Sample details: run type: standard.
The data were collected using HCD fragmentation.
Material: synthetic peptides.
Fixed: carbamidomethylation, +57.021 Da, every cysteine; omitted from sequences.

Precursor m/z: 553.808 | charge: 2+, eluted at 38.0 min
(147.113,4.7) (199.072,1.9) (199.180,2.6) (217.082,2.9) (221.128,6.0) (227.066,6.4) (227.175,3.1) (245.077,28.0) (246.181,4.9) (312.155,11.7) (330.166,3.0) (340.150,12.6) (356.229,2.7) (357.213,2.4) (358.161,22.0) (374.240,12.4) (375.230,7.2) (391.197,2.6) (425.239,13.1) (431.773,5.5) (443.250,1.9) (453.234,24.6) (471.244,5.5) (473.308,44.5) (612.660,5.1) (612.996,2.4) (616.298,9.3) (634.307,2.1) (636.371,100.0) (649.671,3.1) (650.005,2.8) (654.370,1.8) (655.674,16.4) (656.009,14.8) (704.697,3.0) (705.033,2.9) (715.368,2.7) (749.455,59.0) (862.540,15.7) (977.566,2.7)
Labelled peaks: 636.371 (y5), 749.455 (y6), 473.308 (y4), 245.077 (b2), 453.234 (b4-H2O), 358.161 (b3), 862.540 (y7), 340.150 (b3-H2O), 374.240 (y3), 616.298 (b5-H2O), 375.230 (y6 2+), 227.066 (b2-H2O), 431.773 (y7 2+), 471.244 (b4), 246.181 (y2), 147.113 (y1), 227.175 (int IL), 330.166 (a3), 217.082 (a2), 356.229 (y3-H2O), 977.566 (y8), 715.368 (b6-H2O), 199.180 (int IL-CO), 391.197 (int YVQ), 357.213 (y3-NH3), 634.307 (b5), 443.250 (a4)
Best candidate: EDILYVQVK [99%]
Cleavages seen: 8 of 8; Neutral mass: 1105.601 Da; Stretches of unproven order: none